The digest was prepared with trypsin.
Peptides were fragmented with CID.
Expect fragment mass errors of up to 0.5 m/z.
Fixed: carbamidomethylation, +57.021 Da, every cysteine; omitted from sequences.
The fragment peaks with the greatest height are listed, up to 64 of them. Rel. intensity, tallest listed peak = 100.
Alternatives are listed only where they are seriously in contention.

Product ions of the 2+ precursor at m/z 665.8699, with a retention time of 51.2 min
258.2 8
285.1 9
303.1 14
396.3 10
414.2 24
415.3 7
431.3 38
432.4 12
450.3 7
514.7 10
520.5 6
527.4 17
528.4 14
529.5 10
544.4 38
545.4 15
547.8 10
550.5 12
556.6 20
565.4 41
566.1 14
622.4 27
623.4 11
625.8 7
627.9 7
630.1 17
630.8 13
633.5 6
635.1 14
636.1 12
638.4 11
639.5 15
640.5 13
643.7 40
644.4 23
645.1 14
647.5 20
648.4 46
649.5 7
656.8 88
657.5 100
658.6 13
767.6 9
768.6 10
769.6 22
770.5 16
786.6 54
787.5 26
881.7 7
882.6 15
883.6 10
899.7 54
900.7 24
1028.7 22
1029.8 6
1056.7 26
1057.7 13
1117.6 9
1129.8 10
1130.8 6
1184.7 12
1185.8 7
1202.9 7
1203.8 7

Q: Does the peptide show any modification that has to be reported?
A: No.

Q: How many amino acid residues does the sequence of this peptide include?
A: Residues: 11.

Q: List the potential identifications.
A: SNTELELLRQK (prob. 0.99)

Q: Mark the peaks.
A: y2-NH3 258.2; b3-H2O 285.1; b4-H2O 414.2; y3 431.3; y7++ 450.3; y4-NH3 or b5-H2O 527.4; y4 544.4; y9++ 565.4; y10++ 622.4; parent-H2O++ 656.8; y5 657.5; y5 13C 658.6; y6-H2O 768.6; y6 786.6; y7-H2O 881.7; y7-NH3 or b8-H2O 882.6; y7 899.7; y7 13C 900.7; y8 1028.7; y8 13C 1029.8; b9 1056.7; b9 13C 1057.7; y9 1129.8; y9 13C 1130.8; b10 1184.7; b10 13C 1185.8

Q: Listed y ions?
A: y3, y4, y5, y6, y7, y8, y9 and y10.

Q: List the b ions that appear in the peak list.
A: b9 and b10.